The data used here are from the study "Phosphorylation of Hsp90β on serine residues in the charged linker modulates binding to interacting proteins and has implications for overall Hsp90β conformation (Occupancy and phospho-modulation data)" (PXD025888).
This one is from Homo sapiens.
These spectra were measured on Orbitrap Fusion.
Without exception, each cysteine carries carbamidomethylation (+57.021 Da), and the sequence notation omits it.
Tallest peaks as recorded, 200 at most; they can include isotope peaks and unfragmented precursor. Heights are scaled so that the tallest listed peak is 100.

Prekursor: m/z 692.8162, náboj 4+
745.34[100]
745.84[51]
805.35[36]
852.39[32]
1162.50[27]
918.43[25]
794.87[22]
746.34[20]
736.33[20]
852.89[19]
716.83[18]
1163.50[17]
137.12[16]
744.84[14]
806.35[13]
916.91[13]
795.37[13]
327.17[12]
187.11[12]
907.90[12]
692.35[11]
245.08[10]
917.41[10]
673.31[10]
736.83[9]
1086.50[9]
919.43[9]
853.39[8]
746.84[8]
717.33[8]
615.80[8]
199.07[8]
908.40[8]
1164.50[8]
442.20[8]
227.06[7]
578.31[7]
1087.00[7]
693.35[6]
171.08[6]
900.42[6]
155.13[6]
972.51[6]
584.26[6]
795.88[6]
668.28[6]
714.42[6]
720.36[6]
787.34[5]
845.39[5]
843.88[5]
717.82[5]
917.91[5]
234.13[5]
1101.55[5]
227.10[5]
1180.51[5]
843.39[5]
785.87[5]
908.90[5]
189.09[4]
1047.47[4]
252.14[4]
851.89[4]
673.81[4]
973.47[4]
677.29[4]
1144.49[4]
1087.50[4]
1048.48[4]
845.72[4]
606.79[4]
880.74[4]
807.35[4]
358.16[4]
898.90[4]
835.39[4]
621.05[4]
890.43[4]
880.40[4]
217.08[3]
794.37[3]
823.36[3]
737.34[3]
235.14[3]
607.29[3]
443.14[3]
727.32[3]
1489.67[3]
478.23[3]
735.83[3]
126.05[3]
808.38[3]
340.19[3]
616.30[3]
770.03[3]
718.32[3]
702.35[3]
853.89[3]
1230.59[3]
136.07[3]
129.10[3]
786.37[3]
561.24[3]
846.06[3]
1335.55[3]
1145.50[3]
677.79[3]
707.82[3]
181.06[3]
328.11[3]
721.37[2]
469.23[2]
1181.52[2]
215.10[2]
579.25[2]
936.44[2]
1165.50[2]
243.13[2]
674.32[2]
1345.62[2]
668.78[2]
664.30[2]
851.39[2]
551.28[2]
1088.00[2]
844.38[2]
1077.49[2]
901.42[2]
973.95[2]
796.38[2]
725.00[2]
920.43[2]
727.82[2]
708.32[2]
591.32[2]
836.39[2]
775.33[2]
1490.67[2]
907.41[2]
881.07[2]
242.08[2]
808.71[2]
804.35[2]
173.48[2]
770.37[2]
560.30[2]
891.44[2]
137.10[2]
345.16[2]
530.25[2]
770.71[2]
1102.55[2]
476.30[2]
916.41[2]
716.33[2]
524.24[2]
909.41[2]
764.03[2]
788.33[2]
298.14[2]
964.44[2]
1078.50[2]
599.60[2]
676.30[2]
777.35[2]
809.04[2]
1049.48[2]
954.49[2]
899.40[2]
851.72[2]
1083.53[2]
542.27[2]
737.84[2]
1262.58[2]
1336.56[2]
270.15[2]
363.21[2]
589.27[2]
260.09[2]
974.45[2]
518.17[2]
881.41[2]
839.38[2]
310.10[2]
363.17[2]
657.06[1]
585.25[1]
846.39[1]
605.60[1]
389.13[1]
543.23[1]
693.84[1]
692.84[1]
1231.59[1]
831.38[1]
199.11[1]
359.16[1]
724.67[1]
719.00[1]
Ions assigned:
155.13: y1
270.15: y2
327.17: y3
442.20: y4
578.31: y5
714.42: y6
972.51: y8
1101.55: y9
551.28: y9²⁺
1230.59: y10
615.80: y10²⁺
1345.62: y11
673.31: y11²⁺
716.83: y12²⁺
1489.67: y13
745.34: y13²⁺
794.87: y14²⁺
530.25: y14³⁺
852.39: y15²⁺
916.91: y16²⁺
1086.50: y19²⁺
724.67: y19³⁺
770.03: y20³⁺
808.38: y21³⁺
851.39: y22³⁺
880.40: y23³⁺
217.08: b2
823.36: b7
936.44: b8
1180.51: b10
137.12: y1-H2O
252.14: y2-H2O
560.30: y5-H2O
954.49: y8-H2O
1083.53: y9-H2O
542.27: y9-H2O²⁺
606.79: y10-H2O²⁺
664.30: y11-H2O²⁺
707.82: y12-H2O²⁺
736.33: y13-H2O²⁺
785.87: y14-H2O²⁺
843.39: y15-H2O²⁺
907.90: y16-H2O²⁺
964.44: y17-H2O²⁺
1077.49: y19-H2O²⁺
199.07: b2-H2O
328.11: b3-H2O
443.14: b4-H2O
579.25: b5-H2O
676.30: b6-H2O
677.29: b6-NH3
805.35: b7-H2O
918.43: b8-H2O
1047.47: b9-H2O
524.24: b9-H2O²⁺
1162.50: b10-H2O
189.09: a2
187.11: int. DV-CO
199.11: int. PE-CO
215.10: int. DV
227.06: int. ED-H2O
227.10: int. PE
242.08: int. GSD-H2O
243.13: int. EI
245.08: int. ED
260.09: int. GSD
340.19: int. PEI
358.16: int. IED
359.16: int. DVGS
363.21: int. K[+8.0142]PE
389.13: int. GSDE
469.23: int. PEIE
476.30: int. K[+8.0142]PEI
478.23: int. EDK[+8.0142]P
584.26: int. PEIED
585.25: int. PEIED+i
607.29: y10-H2O²⁺+i
616.30: y10²⁺+i
673.81: y11²⁺+i
674.32: y11²⁺+2i
708.32: y12-H2O²⁺+i
717.33: y12²⁺+i
717.82: y12²⁺+2i
718.32: y12²⁺+3i
725.00: y19³⁺+i
736.83: y13-H2O²⁺+i
737.34: y13-H2O²⁺+2i
737.84: y13-H2O²⁺+3i
745.84: y13²⁺+i
746.34: y13²⁺+2i
746.84: y13²⁺+3i
770.37: y20³⁺+i
770.71: y20³⁺+2i
786.37: y14-H2O²⁺+i
795.37: y14²⁺+i
795.88: y14²⁺+2i
796.38: y14²⁺+3i
806.35: b7-H2O+i
807.35: b7-H2O+2i
808.71: y21³⁺+i
809.04: y21³⁺+2i
843.88: y15-H2O²⁺+i
844.38: y15-H2O²⁺+2i
851.72: y22³⁺+i
852.89: y15²⁺+i
853.39: y15²⁺+2i
853.89: y15²⁺+3i
880.74: y23³⁺+i
881.07: y23³⁺+2i
881.41: y23³⁺+3i
908.40: y16-H2O²⁺+i
908.90: y16-H2O²⁺+2i
909.41: y16-H2O²⁺+3i
917.41: y16²⁺+i
917.91: y16²⁺+2i
919.43: b8-H2O+i
920.43: b8-H2O+2i
1048.48: b9-H2O+i
1049.48: b9-H2O+2i
1087.00: y19²⁺+i
1087.50: y19²⁺+2i
1088.00: y19²⁺+3i
1102.55: y9+i
1163.50: b10-H2O+i
1164.50: b10-H2O+2i
1165.50: b10-H2O+3i
1181.52: b10+i
1231.59: y10+i
1490.67: y13+i
Match: ESEDK[+8.0142]PEIEDVGSDEEEEK[+8.0142]K[+8.0142]DGDK[+8.0142]
Probability: 99%
Alternatives: none close
Mods: a heavy SILAC label on K5, a heavy SILAC label on K19, a heavy SILAC label on K20 and a heavy SILAC label on K24 | Error: +0.3 ppm | Source protein: Heat shock protein HSP 90-alpha (HSP90AA1, P07900) | Location: 251-274 | Species: Homo sapiens | Neutral mass: 2767.236 Da